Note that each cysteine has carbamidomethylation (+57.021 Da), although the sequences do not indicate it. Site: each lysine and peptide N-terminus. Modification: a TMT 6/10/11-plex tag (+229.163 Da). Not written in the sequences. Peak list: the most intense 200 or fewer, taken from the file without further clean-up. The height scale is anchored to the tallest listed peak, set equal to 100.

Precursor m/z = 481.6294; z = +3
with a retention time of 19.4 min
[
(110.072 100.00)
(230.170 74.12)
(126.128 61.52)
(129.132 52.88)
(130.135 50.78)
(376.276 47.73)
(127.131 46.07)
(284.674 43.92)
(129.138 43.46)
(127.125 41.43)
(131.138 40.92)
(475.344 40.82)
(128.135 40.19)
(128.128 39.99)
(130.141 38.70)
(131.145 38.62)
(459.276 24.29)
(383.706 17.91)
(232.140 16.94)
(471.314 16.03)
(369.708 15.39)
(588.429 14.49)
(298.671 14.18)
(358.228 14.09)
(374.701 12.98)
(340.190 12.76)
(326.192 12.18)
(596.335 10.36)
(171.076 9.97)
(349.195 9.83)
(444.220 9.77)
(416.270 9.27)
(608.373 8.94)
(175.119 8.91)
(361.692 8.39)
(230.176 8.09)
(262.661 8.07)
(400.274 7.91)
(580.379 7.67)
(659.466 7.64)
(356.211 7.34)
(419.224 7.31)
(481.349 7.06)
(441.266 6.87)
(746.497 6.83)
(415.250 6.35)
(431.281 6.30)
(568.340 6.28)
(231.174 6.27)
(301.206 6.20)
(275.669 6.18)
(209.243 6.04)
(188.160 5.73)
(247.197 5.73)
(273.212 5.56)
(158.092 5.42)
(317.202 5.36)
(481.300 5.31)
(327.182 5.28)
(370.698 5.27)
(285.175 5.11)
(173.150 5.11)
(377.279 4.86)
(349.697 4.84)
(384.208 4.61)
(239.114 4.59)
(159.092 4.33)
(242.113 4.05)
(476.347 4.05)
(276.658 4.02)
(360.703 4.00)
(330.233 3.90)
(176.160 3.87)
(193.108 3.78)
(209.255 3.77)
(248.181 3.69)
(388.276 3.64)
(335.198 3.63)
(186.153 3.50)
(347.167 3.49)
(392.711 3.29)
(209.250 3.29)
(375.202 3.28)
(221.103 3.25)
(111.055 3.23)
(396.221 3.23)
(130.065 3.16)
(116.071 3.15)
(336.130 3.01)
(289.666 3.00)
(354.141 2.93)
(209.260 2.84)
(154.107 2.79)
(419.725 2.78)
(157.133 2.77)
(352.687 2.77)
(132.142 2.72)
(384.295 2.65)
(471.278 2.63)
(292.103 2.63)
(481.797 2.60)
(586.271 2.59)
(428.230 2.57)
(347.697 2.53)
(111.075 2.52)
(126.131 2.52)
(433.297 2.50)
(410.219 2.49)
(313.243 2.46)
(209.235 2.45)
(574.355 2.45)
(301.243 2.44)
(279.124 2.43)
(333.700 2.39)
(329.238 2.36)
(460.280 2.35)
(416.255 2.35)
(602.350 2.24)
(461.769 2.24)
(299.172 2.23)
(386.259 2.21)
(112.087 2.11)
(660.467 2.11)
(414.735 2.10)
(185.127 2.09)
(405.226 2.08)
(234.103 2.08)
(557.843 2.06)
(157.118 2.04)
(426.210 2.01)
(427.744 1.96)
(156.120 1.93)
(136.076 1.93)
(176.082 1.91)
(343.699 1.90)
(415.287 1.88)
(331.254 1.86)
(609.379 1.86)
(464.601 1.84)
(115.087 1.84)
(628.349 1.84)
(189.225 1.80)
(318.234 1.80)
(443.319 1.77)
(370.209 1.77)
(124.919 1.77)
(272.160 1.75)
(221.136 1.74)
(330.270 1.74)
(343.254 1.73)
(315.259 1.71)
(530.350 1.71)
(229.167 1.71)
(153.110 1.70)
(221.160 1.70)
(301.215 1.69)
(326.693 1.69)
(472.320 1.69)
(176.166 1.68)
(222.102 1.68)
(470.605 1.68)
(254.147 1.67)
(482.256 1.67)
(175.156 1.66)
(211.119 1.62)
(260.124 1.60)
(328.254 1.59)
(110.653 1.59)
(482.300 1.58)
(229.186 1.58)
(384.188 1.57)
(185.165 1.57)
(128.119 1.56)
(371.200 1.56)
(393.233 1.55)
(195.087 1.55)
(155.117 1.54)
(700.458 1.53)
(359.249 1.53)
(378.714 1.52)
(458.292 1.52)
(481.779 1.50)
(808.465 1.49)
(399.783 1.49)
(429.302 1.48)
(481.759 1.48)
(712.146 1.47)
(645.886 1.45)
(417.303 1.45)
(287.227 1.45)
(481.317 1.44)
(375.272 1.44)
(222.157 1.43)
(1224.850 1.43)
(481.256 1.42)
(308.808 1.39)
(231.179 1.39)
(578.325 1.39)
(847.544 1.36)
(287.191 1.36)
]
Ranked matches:
#1 QTHTSAIVK (almost certain)
Mods: only the fixed ones
Calculated mass: 1441.8659 Da
Error: +0.4 ppm
Explained intensity: 65%
Bond coverage: 8 of 8
Protein: Nonsense-mediated mRNA decay factor SMG7 (SMG7, Q92540)
Location: 133-141
Protein's organism: Homo sapiens
Order not fixed by the main ion series: none
Marked peaks:
110.072: H immonium
111.075: H immonium 13C
126.128: tag reporter
126.131: tag reporter
127.125: tag reporter
127.131: tag reporter
128.128: tag reporter
128.135: tag reporter
129.132: tag reporter
129.138: tag reporter
130.135: tag reporter
130.141: tag reporter
131.138: tag reporter
131.145: tag reporter
132.142: tag reporter 13C
157.133: AI-CO internal
185.127: AI internal
211.119: TH-CO internal
221.103: TH-H2O internal
230.170: intact tag
231.174: intact tag 13C
239.114: TH internal
242.113: TSA-H2O internal
254.147: SAI-H2O internal
260.124: TSA internal
272.160: SAI internal
289.666: b3-H2O^2
298.671: b3^2
299.172: b3^2 13C
330.233: y4^2
340.190: b4-H2O^2
349.195: b4^2
349.697: b4^2 13C
358.228: b1
359.249: y1-NH3
376.276: y1
377.279: y1 13C
383.706: b5-H2O^2
384.208: b5-H2O^2 13C
392.711: b5^2
419.224: b6-H2O^2
419.725: b6-H2O^2 13C
428.230: b6^2
431.281: a2
441.266: b2-H2O
459.276: b2
460.280: b2 13C
475.344: y2
476.347: y2 13C
568.340: a3
578.325: b3-H2O
588.429: y3
596.335: b3
659.466: y4
660.467: y4 13C
746.497: y5
847.544: y6

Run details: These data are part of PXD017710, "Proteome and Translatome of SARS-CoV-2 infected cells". Derived from Homo sapiens. Sample details: run type: fraction series; material: cells; fraction: 7. Digested with trypsin. The fragmentation method was HCD, and the measurements were made on Q Exactive HF.